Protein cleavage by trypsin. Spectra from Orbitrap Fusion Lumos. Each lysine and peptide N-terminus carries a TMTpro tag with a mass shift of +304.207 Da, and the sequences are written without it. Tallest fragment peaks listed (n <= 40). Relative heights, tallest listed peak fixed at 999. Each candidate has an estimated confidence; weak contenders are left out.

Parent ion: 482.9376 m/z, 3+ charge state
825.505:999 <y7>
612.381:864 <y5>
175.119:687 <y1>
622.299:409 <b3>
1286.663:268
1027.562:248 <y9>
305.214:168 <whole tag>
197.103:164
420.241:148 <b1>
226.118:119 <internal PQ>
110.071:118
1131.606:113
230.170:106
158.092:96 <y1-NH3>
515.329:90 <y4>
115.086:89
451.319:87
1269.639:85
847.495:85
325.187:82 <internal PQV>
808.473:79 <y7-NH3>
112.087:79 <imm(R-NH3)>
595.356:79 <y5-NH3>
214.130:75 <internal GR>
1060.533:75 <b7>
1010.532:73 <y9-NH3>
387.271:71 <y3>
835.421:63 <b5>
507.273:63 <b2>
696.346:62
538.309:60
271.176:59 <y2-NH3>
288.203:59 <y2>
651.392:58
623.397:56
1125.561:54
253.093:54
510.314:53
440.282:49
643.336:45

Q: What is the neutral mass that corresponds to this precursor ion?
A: Subtract 1.00728 from the m/z and multiply the result by 3: 1445.791 Da.

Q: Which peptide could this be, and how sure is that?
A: {"DSDGRPQVIR": "99%"}

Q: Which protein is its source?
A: Tenascin XB (Tnxb, A0A5F8MPH8), residues 2666 to 2675; number of other genes with the same peptide: 1.

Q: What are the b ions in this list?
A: b1, b2, b3, b5 and b7.

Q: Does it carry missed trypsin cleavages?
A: None.